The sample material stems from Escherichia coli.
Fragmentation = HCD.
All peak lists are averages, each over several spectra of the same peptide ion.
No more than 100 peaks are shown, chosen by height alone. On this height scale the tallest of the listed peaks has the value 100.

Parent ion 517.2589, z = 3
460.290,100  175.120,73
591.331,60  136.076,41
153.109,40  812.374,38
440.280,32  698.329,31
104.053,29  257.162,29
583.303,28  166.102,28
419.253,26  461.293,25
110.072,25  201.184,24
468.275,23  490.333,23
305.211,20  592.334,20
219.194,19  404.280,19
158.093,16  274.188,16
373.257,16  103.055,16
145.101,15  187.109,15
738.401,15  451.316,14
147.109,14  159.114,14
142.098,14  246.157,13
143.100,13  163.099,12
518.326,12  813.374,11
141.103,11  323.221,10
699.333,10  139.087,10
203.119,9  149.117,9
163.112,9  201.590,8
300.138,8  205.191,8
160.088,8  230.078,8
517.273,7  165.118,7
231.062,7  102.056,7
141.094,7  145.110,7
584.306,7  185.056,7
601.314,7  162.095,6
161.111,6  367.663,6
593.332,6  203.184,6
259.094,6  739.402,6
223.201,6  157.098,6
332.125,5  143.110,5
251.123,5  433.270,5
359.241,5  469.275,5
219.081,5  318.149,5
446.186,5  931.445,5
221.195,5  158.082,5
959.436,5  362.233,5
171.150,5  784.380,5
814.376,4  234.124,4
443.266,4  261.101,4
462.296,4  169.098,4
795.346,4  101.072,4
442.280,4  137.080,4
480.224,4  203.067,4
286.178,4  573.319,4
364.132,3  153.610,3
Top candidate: [+304.2054]-YDDNFMSVVR 99%
Molecular formula: C61[13C]7H104N17[15N]O21S
Intensity explained: 57%
From protein: D-galactose/methyl-galactoside binding periplasmic protein MglB (mglB, P0AEE5)
Position in protein: 35-44
Taxon: Escherichia coli
Order not shown by the fragments: none
Peak annotations: 175.120 [y1+], 274.188 [y2+], 373.257 [y3+], 460.290 [y4+], 591.331 [y5+], 738.401 [y6+], 468.275 [b1+], 583.303 [b2+], 698.329 [b3+], 812.374 [b4+], 959.436 [b5+], 158.093 [y1-NH3+], 257.162 [y2-NH3+], 442.280 [y4-H2O+], 443.266 [y4-NH3+], 573.319 [y5-H2O+], 795.346 [b4-NH3+], 440.280 [a1+], 784.380 [a4+], 931.445 [a5+], 159.114 [int(SV-CO)], 169.098 [int(SV-H2O)], 187.109 [int(SV)], 203.067 [int(DD-CO)], 219.081 [int(MS)], 230.078 [int(DN)], 231.062 [int(DD)], 286.178 [int(SVV)], 300.138 [int(MSV-H2O)], 318.149 [int(MSV)], 104.053 [immonium M], 136.076 [immonium Y], 305.211 [cleaved tag], 137.080 [immonium Y iso1], 461.293 [y4+ iso1], 462.296 [y4+ iso2], 469.275 [b1+ iso1], 584.306 [b2+ iso1], 592.334 [y5+ iso1], 593.332 [y5+ iso2], 699.333 [b3+ iso1], 739.402 [y6+ iso1], 813.374 [b4+ iso1], 814.376 [b4+ iso2]